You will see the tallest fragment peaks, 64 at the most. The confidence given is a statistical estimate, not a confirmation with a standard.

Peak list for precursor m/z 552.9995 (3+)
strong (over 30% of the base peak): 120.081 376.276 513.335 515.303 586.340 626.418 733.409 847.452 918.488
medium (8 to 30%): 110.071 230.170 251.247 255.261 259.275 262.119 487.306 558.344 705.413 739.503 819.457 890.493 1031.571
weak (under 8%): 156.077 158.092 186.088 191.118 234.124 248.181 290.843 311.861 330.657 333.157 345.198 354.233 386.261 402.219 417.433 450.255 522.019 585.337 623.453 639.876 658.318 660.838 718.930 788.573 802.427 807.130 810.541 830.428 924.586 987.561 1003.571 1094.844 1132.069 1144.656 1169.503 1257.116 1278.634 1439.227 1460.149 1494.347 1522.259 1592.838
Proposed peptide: [+229.1629]-DGLAFNAIIHK[+229.1629]
ID confidence: 0.99
Elemental formula: C71[13C]8H127N17[15N]2O19
Theoretical neutral mass: 1655.9765 Da
Error: +0.1 ppm
Bond coverage: 10 of 10
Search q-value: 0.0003
Assignments:
ion	m/z
immonium H	110.071
immonium F	120.081
internal-NA-CO	158.092
internal-NA	186.088
whole tag	230.170
internal-FN-CO	234.124
internal-FN	262.119
internal-AFN	333.157
b1	345.198
y1	376.276
b2	402.219
a3	487.306
y2	513.335
b3	515.303
a4	558.344
b4	586.340
y3	626.418
a5	705.413
b5	733.409
y4	739.503
y5	810.541
a6	819.457
b6-NH3	830.428
b6	847.452
a7	890.493
b7	918.488
y6	924.586
b8	1031.571
b9	1144.656

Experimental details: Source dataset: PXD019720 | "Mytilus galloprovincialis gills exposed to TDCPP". Sample from Mytilus galloprovincialis. Sample details: run type: fraction series; material: gills; mixed conditions: control, solvent control (acetone) and TDCPP 10 µg/L at 7 and 28 days; extract: high pH reversed-phase peptide fraction; fraction: fraction 6. Digestion was done with trypsin. These spectra were measured on LTQ Orbitrap Elite.